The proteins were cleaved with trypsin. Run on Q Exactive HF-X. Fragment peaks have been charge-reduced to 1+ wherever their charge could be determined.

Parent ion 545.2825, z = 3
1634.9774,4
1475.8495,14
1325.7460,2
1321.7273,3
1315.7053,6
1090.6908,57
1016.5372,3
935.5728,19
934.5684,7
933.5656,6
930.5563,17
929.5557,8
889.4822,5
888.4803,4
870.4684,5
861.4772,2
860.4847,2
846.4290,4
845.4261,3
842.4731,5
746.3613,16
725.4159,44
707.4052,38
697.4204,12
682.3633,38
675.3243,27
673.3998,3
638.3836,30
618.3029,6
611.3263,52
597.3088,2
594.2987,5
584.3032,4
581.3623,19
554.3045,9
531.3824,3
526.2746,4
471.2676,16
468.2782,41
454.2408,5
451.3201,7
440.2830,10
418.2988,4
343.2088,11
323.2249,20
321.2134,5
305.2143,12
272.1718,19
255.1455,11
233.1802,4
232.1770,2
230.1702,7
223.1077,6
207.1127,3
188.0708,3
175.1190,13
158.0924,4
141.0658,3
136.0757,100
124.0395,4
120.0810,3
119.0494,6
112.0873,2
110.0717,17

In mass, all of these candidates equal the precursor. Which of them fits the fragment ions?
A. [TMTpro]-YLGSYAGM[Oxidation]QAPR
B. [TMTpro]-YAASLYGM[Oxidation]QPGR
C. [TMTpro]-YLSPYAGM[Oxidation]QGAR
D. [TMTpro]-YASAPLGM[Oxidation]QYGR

Answer: A
Per candidate, the matched b and y ions number 13 for A, 2 for B, 3 for C and 2 for D.

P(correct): 99%
Annotation: 136.0757 (immonium Y), 611.3263 (y6-CH4SO), 725.4159 (b4), 468.2782 (b1), 707.4052 (b4-H2O), 682.3633 (y7-CH4SO), 638.3836 (b3), 675.3243 (y6), 581.3623 (b2), 272.1718 (y2), 471.2676 (y4), 746.3613 (y7), 175.1190 (y1), 697.4204 (a4), 305.2143 (tag ion), 255.1455 (y2-NH3), 343.2088 (y3), 440.2830 (a1), 554.3045 (y5-CH4SO), 618.3029 (y5), 870.4684 (b5-H2O), 454.2408 (y4-NH3), 158.0924 (y1-NH3), 888.4803 (b5), 845.4261 (y8-CH4SO), 1016.5372 (b7), 860.4847 (a5), 112.0873 (immonium R-NH3)